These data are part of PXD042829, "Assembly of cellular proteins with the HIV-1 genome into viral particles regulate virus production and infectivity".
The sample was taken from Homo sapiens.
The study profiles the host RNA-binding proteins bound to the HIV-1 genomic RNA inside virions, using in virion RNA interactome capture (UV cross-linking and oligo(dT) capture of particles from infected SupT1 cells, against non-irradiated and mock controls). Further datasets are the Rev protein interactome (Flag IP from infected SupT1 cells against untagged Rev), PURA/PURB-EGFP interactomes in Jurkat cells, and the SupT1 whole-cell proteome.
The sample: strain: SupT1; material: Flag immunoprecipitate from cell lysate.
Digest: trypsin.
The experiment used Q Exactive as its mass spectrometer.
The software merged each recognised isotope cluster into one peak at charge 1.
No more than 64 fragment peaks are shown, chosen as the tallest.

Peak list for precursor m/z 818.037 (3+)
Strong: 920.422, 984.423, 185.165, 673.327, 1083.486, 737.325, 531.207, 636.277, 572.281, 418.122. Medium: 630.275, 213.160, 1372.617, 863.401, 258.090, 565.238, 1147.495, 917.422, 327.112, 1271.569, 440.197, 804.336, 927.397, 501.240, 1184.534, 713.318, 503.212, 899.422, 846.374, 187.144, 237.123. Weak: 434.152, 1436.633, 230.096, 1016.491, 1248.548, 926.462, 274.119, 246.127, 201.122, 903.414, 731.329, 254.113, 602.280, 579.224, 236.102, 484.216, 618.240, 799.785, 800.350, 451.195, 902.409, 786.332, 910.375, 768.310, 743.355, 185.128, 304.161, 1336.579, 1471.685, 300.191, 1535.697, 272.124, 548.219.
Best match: LVSSPC[Carbamidomethyl]C[Carbamidomethyl]IVTSTYGW[Trp->Kynurenin]TANM[Oxidation]ER
Probability correct: 90%
PTMs: carbamidomethylation on C6, carbamidomethylation on C7, oxidation to kynurenine on W15 and oxidation on M19
Chemical formula: C102H162N28O36S3
Calculated monoisotopic mass: 2451.0869 Da
Explained intensity: 78%
Backbone bonds with an ion: 14 of 20
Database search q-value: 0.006
Observed mass: 2451.089 Da
Residues the ladder does not order: L1-V2, S4-C7, T10-S11, E20-R21
Explained peaks: 920.422 -> y8-CH4SO, 984.423 -> y8, 185.165 -> a2, 673.327 -> y6-CH4SO, 1083.486 -> y9-CH4SO, 737.325 -> y6, 531.207 -> internal PC[Carbamidomethyl]C[Carbamidomethyl]I, 636.277 -> y5, 572.281 -> y5-CH4SO, 418.122 -> internal PC[Carbamidomethyl]C[Carbamidomethyl], 630.275 -> internal PC[Carbamidomethyl]C[Carbamidomethyl]IV, 213.160 -> b2, 1372.617 -> y12-CH4SO, 863.401 -> y7-CH4SO, 565.238 -> y4, 1147.495 -> y9, 917.422 -> b8, 1271.569 -> y11-CH4SO, 804.336 -> b7, 927.397 -> y7, 501.240 -> y4-CH4SO, 1184.534 -> y10-CH4SO, 899.422 -> b8-H2O, 434.152 -> internal C[Carbamidomethyl]C[Carbamidomethyl]I, 1436.633 -> y12, 1016.491 -> b9, 1248.548 -> y10, 274.119 -> y4-H2O^2+, 254.113 -> internal SSP-H2O, 451.195 -> y3, 786.332 -> b7-H2O, 910.375 -> y7-NH3, 304.161 -> y2, 1471.685 -> y13-CH4SO, 300.191 -> b3, 1535.697 -> y13, 272.124 -> internal SSP, 548.219 -> y4-NH3